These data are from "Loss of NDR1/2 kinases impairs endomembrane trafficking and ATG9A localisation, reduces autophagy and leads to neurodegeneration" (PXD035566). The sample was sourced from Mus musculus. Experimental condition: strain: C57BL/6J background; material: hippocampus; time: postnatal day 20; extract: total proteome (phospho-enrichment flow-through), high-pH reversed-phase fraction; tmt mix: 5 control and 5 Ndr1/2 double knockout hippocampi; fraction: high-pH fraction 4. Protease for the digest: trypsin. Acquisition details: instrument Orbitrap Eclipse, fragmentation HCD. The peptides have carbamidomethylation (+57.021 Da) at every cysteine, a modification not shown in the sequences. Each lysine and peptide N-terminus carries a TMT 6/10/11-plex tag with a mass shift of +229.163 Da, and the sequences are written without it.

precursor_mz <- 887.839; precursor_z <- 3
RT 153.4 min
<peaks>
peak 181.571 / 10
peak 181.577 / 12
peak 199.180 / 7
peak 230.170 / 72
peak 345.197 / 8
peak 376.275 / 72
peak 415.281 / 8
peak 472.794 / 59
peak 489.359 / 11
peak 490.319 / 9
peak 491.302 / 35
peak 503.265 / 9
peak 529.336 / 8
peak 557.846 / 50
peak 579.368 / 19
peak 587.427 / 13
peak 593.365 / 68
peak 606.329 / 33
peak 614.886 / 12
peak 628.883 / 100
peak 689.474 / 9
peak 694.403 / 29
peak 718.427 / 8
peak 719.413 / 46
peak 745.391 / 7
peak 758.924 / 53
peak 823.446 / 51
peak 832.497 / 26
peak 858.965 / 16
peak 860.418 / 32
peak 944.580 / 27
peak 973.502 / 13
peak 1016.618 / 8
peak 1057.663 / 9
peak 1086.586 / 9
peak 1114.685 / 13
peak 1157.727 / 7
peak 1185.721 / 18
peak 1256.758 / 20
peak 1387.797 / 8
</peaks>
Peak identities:
- 628.88: b8++
- 230.17: intact tag
- 376.28: y1
- 593.37: b7++
- 472.79: b4++
- 758.92: b10++
- 823.45: b11++
- 557.85: b6++
- 719.41: y4
- 491.30: y2
- 606.33: y3
- 694.40: b9++
- 944.58: b4
- 832.50: y5
- 1256.76: b8
- 1185.72: b7
- 858.97: b12++
- 1114.69: b6
- 587.43: b1
- 1057.66: b5
- 1016.62: y7
- 529.34: b5++
- 1387.80: b9
- 415.28: b3++
- 1157.73: a7
Likeliest peptide: KIEDLGAAMEEALILDN[Deamidated]K, secure
Molecular formula: C109[13C]12H204N23[15N]3O37S | Share of listed intensity explained: 83% | Species: Mus musculus